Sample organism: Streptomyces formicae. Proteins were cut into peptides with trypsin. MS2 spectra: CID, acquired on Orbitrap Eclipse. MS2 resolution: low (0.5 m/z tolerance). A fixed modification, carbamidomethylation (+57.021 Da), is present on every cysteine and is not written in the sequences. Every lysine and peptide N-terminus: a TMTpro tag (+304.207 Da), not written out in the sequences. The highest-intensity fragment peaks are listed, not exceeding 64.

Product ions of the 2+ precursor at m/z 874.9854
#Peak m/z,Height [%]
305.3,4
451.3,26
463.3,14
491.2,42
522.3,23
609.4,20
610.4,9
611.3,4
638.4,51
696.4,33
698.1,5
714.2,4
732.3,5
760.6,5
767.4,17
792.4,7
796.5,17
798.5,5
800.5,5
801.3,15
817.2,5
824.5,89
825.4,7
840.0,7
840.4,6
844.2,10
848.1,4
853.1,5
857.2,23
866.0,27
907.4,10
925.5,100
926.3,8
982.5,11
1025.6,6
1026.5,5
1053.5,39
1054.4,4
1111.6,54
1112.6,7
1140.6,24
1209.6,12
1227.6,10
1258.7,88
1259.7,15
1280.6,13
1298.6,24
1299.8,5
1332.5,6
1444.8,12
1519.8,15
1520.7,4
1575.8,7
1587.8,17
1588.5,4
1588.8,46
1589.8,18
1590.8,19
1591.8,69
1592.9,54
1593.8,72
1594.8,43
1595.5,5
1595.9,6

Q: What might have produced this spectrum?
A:
  WFWTGASSAK - 99%

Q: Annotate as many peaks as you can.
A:
451.3,y1 +K
522.3,y2 +A
609.4,y3 +S
696.4,y4 +S
767.4,y5 +A
1111.6,y8 +WTG
1258.7,y9 +F
491.2,b1 +W
638.4,b2 +F
982.5,b5 +WTG
1053.5,b6 +A
1140.6,b7 +S
1227.6,b8 +S
1298.6,b9 +A
907.4,b4-18
1209.6,b8-18
1280.6,b9-18
463.3,a1
796.5,a3
1025.6,a6
824.5,y6 or b3
925.5,y7 or b4
866.0,prec-18(2+)
1054.4,b6+i
1259.7,y9+i
1299.8,b9+i

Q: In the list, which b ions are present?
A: b1, b2, b5, b6, b7, b8 and b9.

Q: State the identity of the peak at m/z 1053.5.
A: What appears at m/z 1053.5 is b6, namely the first 6 residues (WFWTGA), charge 1+.

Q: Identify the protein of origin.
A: SHOCT domain-containing protein (KY5_2454, A0A291Q792), residues 157 to 166.